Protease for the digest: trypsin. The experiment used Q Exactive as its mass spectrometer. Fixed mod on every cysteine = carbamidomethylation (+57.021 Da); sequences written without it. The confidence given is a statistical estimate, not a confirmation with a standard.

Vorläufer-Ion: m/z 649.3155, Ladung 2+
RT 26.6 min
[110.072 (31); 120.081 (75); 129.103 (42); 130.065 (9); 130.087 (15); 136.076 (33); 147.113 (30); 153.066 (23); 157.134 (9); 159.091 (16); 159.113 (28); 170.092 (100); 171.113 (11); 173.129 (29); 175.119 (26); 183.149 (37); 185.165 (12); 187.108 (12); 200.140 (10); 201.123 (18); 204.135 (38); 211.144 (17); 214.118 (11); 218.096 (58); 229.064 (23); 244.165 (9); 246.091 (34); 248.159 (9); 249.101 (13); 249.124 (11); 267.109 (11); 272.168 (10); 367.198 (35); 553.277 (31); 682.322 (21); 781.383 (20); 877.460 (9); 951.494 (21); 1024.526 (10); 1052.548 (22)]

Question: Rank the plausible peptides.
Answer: NMTGLVEWYGK
ID confidence: 99%

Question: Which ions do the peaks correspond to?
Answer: 147.11 y1, 204.14 y2, 367.20 y3, 553.28 y4, 682.32 y5, 781.38 y6, 951.49 y8, 1052.55 y9, 246.09 b2, 129.10 y1-H2O, 130.09 y1-NH3, 187.11 y2-NH3, 229.06 b2-NH3, 218.10 a2, 171.11 int. GL, 136.08 imm Y, 159.09 imm W